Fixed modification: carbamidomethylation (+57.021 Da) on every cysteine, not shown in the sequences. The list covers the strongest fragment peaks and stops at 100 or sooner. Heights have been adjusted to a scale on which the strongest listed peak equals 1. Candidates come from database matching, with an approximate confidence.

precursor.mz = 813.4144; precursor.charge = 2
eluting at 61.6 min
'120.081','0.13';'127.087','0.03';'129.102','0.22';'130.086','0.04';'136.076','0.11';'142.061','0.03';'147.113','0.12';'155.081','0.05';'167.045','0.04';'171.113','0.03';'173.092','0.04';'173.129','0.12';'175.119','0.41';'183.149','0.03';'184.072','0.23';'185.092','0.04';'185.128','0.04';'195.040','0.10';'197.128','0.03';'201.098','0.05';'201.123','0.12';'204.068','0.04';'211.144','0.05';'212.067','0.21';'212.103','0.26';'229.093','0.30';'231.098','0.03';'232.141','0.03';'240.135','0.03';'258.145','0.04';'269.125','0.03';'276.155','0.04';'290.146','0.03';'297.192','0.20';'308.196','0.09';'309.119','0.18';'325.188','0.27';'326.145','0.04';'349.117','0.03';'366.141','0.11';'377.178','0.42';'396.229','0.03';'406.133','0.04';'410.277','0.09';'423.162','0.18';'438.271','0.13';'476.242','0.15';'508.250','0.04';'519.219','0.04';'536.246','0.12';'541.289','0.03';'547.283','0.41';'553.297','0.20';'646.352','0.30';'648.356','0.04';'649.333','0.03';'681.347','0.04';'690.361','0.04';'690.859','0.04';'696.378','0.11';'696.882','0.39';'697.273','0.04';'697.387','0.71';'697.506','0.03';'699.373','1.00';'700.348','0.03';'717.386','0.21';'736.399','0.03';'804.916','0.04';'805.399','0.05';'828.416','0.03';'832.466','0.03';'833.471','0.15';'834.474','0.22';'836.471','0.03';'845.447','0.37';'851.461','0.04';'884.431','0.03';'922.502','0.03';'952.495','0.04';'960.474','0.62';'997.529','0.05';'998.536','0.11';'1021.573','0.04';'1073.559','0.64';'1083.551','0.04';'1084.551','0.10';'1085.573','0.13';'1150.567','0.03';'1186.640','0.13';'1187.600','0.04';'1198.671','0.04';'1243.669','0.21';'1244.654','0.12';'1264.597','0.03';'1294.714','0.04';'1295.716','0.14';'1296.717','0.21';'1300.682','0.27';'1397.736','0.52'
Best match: NNPGGLLDQAVAVSDR
ID confidence: 99%
Modifications: none
Chemical formula: C67H112N22O25
Theoretical neutral mass: 1624.8169 Da
Intensity explained: 60%
Organism: Myxococcus xanthus
Measured neutral mass: 1624.814 Da
Ion assignments:
- int PG-CO, 127.09
- int PG, 155.08
- int GL, 171.11
- y1+, 175.12
- a2+, 201.10
- b2-NH3+, 212.07
- int NP, 212.10
- b2+, 229.09
- int AVS-H2O, 240.14
- int AVS, 258.15
- int NPG, 269.13
- y2+, 290.15
- b3-NH3+, 309.12
- int PGGL, 325.19
- b3+, 326.15
- b4-NH3+, 366.14
- y3+, 377.18
- b5-NH3+, 423.16
- int PGGLL, 438.27
- y4+, 476.24
- b6-NH3+, 536.25
- y5+, 547.28
- int PGGLLD, 553.30
- y6+, 646.35
- b7-NH3+, 649.33
- y14-H2O++, 690.36
- y14-NH3++, 690.86
- y14++, 699.37
- y7+, 717.39
- y8-NH3+, 828.42
- y8+, 845.45
- y9+, 960.47
- y10+, 1073.56
- y11+, 1186.64
- y12+, 1243.67
- y13+, 1300.68
- y14+, 1397.74

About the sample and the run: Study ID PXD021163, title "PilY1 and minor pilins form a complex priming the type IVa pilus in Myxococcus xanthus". Species of origin: Myxococcus xanthus DK 1622. Sample details: strain: DK1622 derivative. The enzyme used for digestion was trypsin. The measurements were made on Q Exactive.